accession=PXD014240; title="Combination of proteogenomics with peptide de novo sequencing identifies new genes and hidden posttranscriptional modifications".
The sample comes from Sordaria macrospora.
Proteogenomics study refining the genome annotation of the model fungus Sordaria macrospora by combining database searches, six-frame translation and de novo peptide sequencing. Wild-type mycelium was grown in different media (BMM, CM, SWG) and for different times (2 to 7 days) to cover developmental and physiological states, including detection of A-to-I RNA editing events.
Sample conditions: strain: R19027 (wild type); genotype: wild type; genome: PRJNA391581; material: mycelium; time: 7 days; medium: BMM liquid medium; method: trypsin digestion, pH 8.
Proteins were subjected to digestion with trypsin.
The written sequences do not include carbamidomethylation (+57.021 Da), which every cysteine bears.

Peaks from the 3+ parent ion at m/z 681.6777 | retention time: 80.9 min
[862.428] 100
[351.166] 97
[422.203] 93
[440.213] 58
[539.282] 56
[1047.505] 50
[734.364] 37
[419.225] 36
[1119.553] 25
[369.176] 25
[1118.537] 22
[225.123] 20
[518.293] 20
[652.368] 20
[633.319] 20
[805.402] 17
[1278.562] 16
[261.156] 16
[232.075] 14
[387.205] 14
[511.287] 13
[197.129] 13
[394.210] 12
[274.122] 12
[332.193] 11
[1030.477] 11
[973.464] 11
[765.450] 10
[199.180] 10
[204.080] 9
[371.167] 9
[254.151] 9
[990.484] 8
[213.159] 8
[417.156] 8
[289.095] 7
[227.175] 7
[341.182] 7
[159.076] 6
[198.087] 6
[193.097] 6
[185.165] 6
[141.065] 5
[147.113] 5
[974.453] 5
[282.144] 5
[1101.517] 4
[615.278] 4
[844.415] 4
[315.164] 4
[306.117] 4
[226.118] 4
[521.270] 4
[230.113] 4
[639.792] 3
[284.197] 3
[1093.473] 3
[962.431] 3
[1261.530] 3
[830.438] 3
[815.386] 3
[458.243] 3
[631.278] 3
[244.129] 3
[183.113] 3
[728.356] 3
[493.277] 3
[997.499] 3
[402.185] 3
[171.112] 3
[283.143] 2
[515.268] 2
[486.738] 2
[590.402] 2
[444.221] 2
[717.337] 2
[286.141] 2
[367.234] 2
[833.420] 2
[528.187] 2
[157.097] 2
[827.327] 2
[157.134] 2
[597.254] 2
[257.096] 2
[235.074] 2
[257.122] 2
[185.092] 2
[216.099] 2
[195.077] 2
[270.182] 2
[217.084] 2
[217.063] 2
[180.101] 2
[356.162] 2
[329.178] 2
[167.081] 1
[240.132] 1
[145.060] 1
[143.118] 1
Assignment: (pyro)-QLGSAVLLCAGQGATDVSANK
Chance of being right: 0.99
Close rivals: none
Mods: cyclisation to pyroglutamate on the N-terminus | Formula: C85H143N25O31S | Matched intensity: 87% | Backbone bonds with an ion: 19 of 20 | Source protein: F1-ATP synthase assembly protein (SMACR_01354, A0A8S8ZXD7) | Protein's organism: Sordaria macrospora | Precursor neutral mass: 2042.011 Da
Labelled peaks: 141.065: internal SA-18 | 143.118: internal LG-28 | 145.060: internal GS | 147.113: y1 | 159.076: internal SA | 171.112: internal LG | 185.165: internal VL-28 | 197.129: a2 | 198.087: internal GSA-18 | 199.180: internal LL-28 | 204.080: internal CA-28 | 213.159: internal VL | 216.099: internal GSA | 225.123: b2 | 227.175: internal LL | 230.113: internal GAT | 232.075: internal CA | 244.129: y2-17 | 254.151: a3 | 257.122: internal AGQ | 261.156: y2 | 274.122: internal LC | 282.144: b3 | 284.197: internal AVL | 289.095: internal CAG | 315.164: y3-17 | 332.193: y3 | 341.182: a4 | 351.166: b4-18 | 369.176: b4 | 387.205: internal LLC | 417.156: internal CAGQ | 419.225: y4 | 422.203: b5-18 | 440.213: b5 | 458.243: internal LLCA | 486.738: y10-18^2 | 511.287: a6 | 518.293: y5 | 521.270: b6-18 | 539.282: b6 | 631.278: y13-17^2 | 633.319: y6 | 639.792: y13^2 | 652.368: b7 | 717.337: y7-17 | 734.364: y7 | 765.450: b8 | 805.402: y8 | 844.415: y9-18 | 862.428: y9 | 973.464: y10-17 | 990.484: y10 | 1030.477: y11-17 | 1047.505: y11 | 1101.517: y12-17 | 1118.537: y12 | 1278.562: y13